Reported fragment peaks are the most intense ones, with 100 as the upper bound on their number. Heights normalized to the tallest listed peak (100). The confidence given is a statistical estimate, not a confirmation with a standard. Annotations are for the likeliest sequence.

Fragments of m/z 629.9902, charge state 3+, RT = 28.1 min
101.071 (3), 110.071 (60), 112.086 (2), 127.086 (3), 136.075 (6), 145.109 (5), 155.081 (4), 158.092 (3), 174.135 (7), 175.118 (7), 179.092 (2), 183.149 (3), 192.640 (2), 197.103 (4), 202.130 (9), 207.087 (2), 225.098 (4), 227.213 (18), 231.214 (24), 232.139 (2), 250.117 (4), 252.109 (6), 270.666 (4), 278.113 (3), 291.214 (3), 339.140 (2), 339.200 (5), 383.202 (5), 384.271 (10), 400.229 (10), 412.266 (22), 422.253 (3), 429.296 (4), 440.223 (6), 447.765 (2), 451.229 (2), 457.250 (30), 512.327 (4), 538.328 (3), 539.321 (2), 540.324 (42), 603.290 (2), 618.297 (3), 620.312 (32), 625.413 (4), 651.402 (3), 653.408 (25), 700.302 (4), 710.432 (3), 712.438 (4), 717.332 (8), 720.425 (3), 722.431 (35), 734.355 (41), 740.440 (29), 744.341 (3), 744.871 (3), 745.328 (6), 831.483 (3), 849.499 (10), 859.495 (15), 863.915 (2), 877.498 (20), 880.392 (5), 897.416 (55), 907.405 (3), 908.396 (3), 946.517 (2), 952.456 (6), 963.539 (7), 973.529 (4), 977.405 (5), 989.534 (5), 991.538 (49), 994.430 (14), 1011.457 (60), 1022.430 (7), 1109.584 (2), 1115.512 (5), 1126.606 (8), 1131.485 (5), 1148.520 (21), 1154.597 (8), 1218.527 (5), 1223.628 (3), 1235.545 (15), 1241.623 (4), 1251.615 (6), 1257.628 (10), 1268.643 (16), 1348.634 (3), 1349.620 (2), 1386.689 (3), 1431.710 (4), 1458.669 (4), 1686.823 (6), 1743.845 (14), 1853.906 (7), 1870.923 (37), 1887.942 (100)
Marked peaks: 175.118 y1 +R | 232.139 y2 +G | 400.229 y4 +PA | 457.250 y5 +G | 620.312 y6 +Y | 734.355 y7 +N | 897.416 y8 +Y | 1011.457 y9 +N | 1148.520 y10 +H | 1235.545 y11 +S | 1348.634 y12 +L | 1686.823 y15 +PIQ | 202.130 b1 +(+144.10)-G | 412.266 b3 +PI | 540.324 b4 +Q | 653.408 b5 +L | 740.440 b6 +S | 877.498 b7 +H | 991.538 b8 +N | 1154.597 b9 +Y | 1268.643 b10 +N | 1431.710 b11 +Y | 744.871 b12++ +G | 158.092 y1-NH3 | 383.202 y4-NH3 | 440.223 y5-NH3 | 603.290 y6-NH3 | 717.332 y7-NH3 | 880.392 y8-NH3 | 994.430 y9-NH3 | 1131.485 y10-NH3 | 1218.527 y11-NH3 | 1458.669 y13-H2O | 722.431 b6-H2O | 859.495 b7-H2O | 973.529 b8-H2O | 1251.615 b10-NH3 | 174.135 a1 | 384.271 a3 | 512.327 a4 | 625.413 a5 | 849.499 a7 | 963.539 a8 | 1126.606 a9 | 1887.942 p | 127.086 internal GP-CO | 155.081 internal GP | 197.103 internal SH-CO | 207.087 internal SH-H2O | 225.098 internal SH | 250.117 internal NY-CO | 252.109 internal HN | 278.113 internal NY | 339.140 internal SHN | 339.200 internal PIQ | 101.071 imm(Q) | 110.071 imm(H) | 112.086 imm(R-NH3) | 136.075 imm(Y) | 145.109 whole tag
First choice: (+144.10)-GPIQLSHNYNYGPAGR (0.50) or (+144.10)-GPIQISHNYNYGPAGR (0.50)

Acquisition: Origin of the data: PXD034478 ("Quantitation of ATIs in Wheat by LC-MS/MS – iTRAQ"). Species listed for the study: Triticum aestivum and Triticum turgidum subsp. durum. Recorded for this sample: material: wholemeal flour (grain); extract: total extractable protein (50% 1-propanol, Tris-HCl, DTT), tryptic peptides; itraq mix: control cultivar (114, 116) and ATI-silenced line (115, 117). Protease: trypsin. The experiment used Q Exactive HF as its mass spectrometer.